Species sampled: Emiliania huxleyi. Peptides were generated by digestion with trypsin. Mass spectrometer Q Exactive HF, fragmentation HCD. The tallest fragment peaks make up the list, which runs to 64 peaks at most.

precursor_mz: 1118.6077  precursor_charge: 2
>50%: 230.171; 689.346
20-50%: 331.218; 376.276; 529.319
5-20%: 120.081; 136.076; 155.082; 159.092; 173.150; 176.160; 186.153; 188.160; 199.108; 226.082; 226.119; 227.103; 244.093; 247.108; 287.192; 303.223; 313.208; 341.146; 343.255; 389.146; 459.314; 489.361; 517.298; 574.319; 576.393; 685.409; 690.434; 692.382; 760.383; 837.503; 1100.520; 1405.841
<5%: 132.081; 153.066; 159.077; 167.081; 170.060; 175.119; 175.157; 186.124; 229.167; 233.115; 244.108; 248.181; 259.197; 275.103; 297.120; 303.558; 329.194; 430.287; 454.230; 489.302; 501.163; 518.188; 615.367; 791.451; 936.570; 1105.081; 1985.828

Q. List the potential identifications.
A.
- [TMT6plex]-TWGDAPGADLSVFNSLK[TMT6plex], probability 0.99

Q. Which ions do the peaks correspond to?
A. 120.081 (F immonium); 155.082 (internal-PG); 159.092 (W immonium); 226.119 (internal-APG); 230.171 (whole tag); 244.093 (internal-GDA); 244.108 (internal-WG); 303.223 (a1); 331.218 (b1); 341.146 (internal-GDAP); 376.276 (y1); 454.230 (internal-PGADL); 489.302 (a2); 489.361 (y2); 517.298 (b2); 574.319 (b3); 576.393 (y3); 689.346 (b4); 690.434 (y4); 760.383 (b5); 837.503 (y5); 936.570 (y6); 1100.520 (b9)

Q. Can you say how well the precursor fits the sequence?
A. theoretical_mz=1118.6043; error=+3.0 ppm.

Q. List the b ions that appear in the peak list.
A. b1, b2, b3, b4, b5 and b9.

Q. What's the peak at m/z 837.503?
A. The peak at m/z 837.503 is the ion y5, which here means the last 5 residues (FNSLK), charge 1+.